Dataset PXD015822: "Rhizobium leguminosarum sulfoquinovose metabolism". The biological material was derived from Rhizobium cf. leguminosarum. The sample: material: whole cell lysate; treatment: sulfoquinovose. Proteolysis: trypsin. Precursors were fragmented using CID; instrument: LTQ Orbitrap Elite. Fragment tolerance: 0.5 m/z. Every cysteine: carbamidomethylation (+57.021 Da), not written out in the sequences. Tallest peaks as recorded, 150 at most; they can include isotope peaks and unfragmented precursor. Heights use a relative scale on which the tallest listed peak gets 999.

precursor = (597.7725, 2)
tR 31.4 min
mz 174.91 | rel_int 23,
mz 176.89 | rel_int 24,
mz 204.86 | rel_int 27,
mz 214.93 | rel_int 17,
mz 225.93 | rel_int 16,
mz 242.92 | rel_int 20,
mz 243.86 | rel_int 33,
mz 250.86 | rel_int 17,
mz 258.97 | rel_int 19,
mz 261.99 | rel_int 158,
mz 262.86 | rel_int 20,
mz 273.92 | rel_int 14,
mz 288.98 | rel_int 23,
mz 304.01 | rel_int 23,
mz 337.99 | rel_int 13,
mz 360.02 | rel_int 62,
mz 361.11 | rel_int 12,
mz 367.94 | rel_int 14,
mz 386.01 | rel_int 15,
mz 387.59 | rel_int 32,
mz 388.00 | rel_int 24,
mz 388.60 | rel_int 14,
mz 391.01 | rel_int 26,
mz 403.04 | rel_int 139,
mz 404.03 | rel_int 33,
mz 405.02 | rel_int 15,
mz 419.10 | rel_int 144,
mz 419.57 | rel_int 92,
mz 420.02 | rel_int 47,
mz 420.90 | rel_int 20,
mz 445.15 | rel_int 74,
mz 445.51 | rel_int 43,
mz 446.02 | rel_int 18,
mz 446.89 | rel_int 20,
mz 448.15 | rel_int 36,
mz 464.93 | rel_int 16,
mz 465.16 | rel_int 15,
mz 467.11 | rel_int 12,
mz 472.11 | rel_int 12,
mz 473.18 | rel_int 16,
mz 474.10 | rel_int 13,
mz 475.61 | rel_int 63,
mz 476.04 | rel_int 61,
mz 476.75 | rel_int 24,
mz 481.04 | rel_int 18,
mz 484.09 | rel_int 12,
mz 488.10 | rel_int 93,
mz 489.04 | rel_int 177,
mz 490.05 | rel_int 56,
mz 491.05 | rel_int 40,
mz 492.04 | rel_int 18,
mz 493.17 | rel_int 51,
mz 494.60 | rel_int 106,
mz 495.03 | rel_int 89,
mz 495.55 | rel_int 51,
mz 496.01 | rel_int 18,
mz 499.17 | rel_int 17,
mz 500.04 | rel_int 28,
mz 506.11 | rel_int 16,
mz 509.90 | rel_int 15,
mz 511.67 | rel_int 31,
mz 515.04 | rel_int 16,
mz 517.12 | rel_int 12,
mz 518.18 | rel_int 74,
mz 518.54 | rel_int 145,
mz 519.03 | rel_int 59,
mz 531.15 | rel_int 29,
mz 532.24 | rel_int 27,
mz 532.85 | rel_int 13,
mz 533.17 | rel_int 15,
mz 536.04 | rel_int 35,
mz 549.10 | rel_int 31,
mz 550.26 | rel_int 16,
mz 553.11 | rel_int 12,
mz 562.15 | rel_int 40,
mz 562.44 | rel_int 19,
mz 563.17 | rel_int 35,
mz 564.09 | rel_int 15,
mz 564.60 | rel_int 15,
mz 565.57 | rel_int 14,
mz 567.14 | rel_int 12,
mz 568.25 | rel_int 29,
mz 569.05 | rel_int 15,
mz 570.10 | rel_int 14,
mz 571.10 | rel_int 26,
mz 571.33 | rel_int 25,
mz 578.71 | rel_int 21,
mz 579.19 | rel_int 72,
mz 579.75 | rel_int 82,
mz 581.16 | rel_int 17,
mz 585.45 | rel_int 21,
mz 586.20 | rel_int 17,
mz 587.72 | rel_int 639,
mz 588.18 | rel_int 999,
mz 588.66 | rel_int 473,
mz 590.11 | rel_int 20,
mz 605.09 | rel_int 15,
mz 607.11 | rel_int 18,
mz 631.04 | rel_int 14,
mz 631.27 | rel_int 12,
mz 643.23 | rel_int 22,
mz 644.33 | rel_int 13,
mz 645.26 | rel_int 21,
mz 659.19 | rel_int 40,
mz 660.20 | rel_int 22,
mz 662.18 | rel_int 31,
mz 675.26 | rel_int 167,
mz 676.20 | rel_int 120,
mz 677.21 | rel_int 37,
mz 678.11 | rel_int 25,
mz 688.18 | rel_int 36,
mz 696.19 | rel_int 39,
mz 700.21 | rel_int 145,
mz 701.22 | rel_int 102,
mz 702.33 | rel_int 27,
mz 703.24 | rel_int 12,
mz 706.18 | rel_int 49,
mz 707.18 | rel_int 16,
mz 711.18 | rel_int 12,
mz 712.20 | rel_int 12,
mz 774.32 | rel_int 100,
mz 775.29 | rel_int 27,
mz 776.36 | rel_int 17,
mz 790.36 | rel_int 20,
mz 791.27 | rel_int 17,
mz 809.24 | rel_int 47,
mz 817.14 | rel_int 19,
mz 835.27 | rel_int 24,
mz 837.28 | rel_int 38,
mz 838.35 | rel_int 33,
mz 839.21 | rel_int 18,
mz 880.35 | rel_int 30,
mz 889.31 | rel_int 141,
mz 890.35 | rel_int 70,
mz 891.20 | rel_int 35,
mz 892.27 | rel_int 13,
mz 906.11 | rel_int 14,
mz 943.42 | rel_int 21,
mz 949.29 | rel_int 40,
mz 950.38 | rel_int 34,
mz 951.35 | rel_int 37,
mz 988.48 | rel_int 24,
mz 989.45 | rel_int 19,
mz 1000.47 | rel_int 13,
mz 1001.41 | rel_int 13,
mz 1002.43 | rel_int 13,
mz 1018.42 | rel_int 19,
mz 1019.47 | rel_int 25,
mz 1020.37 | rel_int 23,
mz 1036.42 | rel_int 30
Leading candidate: ASFDDAVEANR (0.99)
Modified residues: none | Monoisotopic mass: 1193.5313 Da | Precursor error: -0.7 ppm | Explained intensity: 31% | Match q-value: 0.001 | Order taken from the database: A1-S2
What each peak is: 174.91 [y1] | 288.98 [y2] | 360.02 [y3] | 361.11 [y3+i] | 403.04 [b4-H2O] | 404.03 [b4-H2O+i] | 489.04 [y4] | 490.05 [y4+i] | 518.18 [b5-H2O] | 518.54 [y9^2] | 536.04 [b5] | 588.18 [y5] | 659.19 [y6] | 660.20 [y6+i] | 688.18 [b7-H2O] | 706.18 [b7] | 707.18 [b7+i] | 774.32 [y7] | 775.29 [y7+i] | 835.27 [b8] | 889.31 [y8] | 890.35 [y8+i] | 1036.42 [y9]